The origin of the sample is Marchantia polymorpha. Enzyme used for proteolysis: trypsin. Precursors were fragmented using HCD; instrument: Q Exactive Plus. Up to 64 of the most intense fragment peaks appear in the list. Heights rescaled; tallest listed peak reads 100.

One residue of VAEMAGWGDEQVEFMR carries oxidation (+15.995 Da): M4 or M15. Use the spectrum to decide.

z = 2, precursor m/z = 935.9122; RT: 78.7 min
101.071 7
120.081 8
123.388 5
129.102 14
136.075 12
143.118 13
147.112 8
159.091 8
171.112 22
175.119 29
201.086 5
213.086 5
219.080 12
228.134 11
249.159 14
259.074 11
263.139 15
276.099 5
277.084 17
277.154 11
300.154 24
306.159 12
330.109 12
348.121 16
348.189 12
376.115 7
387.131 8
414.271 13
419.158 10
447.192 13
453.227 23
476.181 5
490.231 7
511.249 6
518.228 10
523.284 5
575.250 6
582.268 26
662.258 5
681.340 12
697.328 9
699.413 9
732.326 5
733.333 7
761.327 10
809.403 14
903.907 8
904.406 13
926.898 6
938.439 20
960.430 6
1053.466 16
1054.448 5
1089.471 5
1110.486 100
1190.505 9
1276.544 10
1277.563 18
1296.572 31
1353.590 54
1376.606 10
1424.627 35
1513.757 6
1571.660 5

The site is M4: VAEM[+15.9949]AGWGDEQVEFMR. Agreement with y9+ at 1110.486, y11+ at 1353.590 and y12+ at 1424.627 is found for M4 but not for M15.

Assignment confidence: 99%
Annotation: imm Q 101.071; imm F 120.081; a2+ 143.118; imm W 159.091; b2+ 171.112; y1+ 175.119; internal-AE 201.086; internal-M[+15.9949]A 219.080; internal-QV 228.134; internal-EM[+15.9949]-H2O 259.074; internal-M[+15.9949]AG 276.099; internal-EM[+15.9949] 277.084; b3+ 300.154; y2+ 306.159; internal-AEM[+15.9949]-H2O 330.109; internal-AEM[+15.9949] 348.121; internal-AEM[+15.9949]A 419.158; b4+ 447.192; y3+ 453.227; a5+ 490.231; b6-CH4SO+ 511.249; b5+ 518.228; b6+ 575.250; y4+ 582.268; y5+ 681.340; b7-CH4SO+ 697.328; a7+ 733.333; b7+ 761.327; y6+ 809.403; p-CH4SO++ 903.907; p-CH4SO++ iso1 904.406; p-H2O++ 926.898; y7+ 938.439; y8+ 1053.466; y9+ 1110.486; y10+ 1296.572; y11+ 1353.590; y12+ 1424.627; y13+ 1571.660